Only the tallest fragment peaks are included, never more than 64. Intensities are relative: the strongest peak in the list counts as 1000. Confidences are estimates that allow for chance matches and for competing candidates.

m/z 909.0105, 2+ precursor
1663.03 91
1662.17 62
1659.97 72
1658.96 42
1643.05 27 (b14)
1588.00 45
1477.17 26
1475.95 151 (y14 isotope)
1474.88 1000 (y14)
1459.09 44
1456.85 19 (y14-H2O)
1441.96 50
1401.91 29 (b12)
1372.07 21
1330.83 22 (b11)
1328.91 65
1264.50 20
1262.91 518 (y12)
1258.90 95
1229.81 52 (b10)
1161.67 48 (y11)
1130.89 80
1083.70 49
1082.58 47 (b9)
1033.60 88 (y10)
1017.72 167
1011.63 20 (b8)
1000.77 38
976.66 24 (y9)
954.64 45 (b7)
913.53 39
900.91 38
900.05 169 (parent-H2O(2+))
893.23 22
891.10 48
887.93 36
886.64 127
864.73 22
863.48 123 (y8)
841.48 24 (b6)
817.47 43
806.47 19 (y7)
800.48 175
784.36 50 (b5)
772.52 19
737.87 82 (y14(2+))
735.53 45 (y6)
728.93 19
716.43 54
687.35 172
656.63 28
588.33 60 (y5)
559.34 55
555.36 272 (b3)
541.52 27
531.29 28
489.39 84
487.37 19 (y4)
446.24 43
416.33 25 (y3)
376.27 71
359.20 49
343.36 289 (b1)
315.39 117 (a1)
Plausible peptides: {"[+229.1629]-IPDTQGIGAFTALQR": "99%"}
Precursor mass error: +1.0 ppm
Protein: Dipeptidyl-peptidase 4 (PAPYR_119, A0ABQ8UZB7)
Taxon: Paratrimastix pyriformis
Measured neutral mass: 1816.006 Da
Residues whose order the peaks leave open: P2-D3, L13-Q14

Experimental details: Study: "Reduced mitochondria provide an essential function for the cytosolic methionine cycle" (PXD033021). The biological material was derived from Paratrimastix pyriformis. Experimental condition: material: cells; tmt channels: differential centrifugation subcellular fractions (LOPIT). Digestion was done with trypsin. The fragmentation method was CID, and the measurements were made on Orbitrap Fusion. Low-resolution MS/MS; allow 0.5 m/z on fragment masses.